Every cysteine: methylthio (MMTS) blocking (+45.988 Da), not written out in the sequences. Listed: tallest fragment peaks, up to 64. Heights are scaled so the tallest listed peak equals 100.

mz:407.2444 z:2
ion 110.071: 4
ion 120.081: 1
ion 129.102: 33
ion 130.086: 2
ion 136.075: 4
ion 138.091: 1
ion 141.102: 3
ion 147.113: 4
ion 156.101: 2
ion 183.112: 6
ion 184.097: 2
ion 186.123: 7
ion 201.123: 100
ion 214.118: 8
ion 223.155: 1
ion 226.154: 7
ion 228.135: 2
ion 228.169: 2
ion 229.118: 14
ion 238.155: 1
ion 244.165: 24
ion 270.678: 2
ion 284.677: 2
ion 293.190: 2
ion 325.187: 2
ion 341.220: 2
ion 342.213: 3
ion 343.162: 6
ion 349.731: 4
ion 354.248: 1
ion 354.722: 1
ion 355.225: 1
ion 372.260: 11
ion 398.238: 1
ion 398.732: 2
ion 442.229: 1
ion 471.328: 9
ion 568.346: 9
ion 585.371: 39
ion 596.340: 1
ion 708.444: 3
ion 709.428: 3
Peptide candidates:
1. DLNVKPK - near certain
PTMs: none; Formula: C36H64N10O11; Calculated mass: 812.4756 Da; Intensity explained: 89%; Cleavages seen: 6 of 6; Source protein: LINE-1 retrotransposable element ORF2 protein (O00370); Position in protein: 966-972; Neutral mass: 812.474 Da; Order not fixed by the main ion series: none
What each peak is: 147.113 is y1 | 244.165 is y2 | 372.260 is y3 | 471.328 is y4 | 585.371 is y5 | 293.190 is y5²⁺ | 349.731 is y6²⁺ | 229.118 is b2 | 343.162 is b3 | 442.229 is b4 | 129.102 is y1-H2O | 130.086 is y1-NH3 | 226.154 is y2-H2O | 354.248 is y3-H2O | 568.346 is y5-NH3 | 284.677 is y5-NH3²⁺ | 341.220 is y6-NH3²⁺ | 325.187 is b6-H2O²⁺ | 201.123 is a2 | 398.238 is precursor-H2O²⁺ | 398.732 is precursor-NH3²⁺ | 186.123 is int. NV-CO | 214.118 is int. NV | 228.135 is int. LN | 228.169 is int. VK | 342.213 is int. NVK

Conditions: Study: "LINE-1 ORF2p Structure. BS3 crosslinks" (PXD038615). Organism: Homo sapiens. Sample details: material: purified full-length ORF2p protein; treatment: BS3 cross-linker. Enzymatic digestion was performed using trypsin. Acquisition details: instrument Orbitrap Exploris 480, fragmentation HCD.